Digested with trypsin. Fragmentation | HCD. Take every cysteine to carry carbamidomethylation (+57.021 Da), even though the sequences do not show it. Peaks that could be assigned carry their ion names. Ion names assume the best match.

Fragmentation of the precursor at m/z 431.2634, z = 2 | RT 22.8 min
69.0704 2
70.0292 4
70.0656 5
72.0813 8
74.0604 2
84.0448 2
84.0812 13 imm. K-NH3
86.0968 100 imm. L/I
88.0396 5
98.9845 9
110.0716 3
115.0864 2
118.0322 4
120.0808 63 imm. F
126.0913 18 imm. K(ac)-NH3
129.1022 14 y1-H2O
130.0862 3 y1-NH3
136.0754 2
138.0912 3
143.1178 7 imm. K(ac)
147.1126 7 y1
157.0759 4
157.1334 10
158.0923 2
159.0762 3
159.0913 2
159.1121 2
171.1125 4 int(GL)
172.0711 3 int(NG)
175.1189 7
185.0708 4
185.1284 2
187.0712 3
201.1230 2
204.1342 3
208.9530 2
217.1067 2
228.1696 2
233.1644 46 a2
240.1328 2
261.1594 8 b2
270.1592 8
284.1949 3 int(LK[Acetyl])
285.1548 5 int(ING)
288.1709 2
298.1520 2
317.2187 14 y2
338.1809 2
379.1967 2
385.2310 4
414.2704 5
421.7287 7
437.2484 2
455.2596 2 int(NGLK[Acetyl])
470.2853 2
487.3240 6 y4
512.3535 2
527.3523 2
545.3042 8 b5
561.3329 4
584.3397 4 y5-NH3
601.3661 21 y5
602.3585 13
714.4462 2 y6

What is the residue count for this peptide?
7 residues in total.

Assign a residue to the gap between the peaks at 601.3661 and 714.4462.
The residue matching the gap of 113.0801 is leucine or isoleucine (L/I), residue mass 113.0841.

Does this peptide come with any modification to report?
Yes, as follows: acetylation on K6.

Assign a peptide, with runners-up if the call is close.
FINGLK[Acetyl]K
Reliability: high
Next best: none found

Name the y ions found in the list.
y1, y2, y4, y5 and y6.